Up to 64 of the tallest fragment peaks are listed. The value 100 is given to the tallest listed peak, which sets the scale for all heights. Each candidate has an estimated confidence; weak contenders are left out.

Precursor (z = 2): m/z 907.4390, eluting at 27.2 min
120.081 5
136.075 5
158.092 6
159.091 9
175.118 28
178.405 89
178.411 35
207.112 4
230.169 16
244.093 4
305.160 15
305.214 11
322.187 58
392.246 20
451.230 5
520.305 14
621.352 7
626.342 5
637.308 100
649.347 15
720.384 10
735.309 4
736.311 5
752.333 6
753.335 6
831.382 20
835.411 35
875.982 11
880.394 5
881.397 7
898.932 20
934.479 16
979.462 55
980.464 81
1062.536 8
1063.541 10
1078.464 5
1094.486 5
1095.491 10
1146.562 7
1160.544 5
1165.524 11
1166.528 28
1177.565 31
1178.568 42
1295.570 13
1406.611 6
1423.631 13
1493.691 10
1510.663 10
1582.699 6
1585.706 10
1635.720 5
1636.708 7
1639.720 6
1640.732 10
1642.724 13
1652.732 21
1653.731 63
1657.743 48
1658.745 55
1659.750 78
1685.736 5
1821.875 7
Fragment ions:
| m/z | ion |
|---|---|
| 120.081 | Imm-F |
| 158.092 | y(1)-NH3+ |
| 159.091 | Imm-W |
| 175.118 | y(1)+ |
| 305.160 | y(2)-NH3+ |
| 305.214 | intact tag |
| 322.187 | y(2)+ |
| 392.246 | b(1)+ |
| 451.230 | y(3)+ |
| 520.305 | b(2)+ |
| 621.352 | a(3)+ |
| 637.308 | y(4)+ |
| 649.347 | b(3)+ |
| 720.384 | b(4)+ |
| 735.309 | y(5)-NH3+ |
| 752.333 | y(5)+ |
| 835.411 | b(5)+ |
| 880.394 | y(6)+ |
| 934.479 | b(6)+ |
| 979.462 | y(7)+ |
| 1062.536 | b(7)+ |
| 1063.541 | b(7)+ iso1 |
| 1094.486 | y(8)+ |
| 1160.544 | b(8)-NH3+ |
| 1165.524 | y(9)+ |
| 1177.565 | b(8)+ |
| 1178.568 | b(8)+ iso1 |
Suggested sequence: (tmtpro)-SQEADVQDWEFR 99%
Mods: a TMTpro tag on the N-terminus | Chemical formula: C73[13C]7H117N19[15N]2O27 | Monoisotopic mass: 1812.8603 Da | Cleavages seen: 11 of 11 | Protein match: 182 kDa tankyrase-1-binding protein (TNKS1BP1, Q9C0C2) | Protein positions: 836-847 | Taxon: Homo sapiens | Measured neutral mass: 1812.863 Da

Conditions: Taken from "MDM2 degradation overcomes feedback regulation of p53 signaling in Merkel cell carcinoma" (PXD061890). The sample derives from Homo sapiens. enzyme=trypsin. MS instrument: Orbitrap Fusion Lumos | fragmentation: HCD.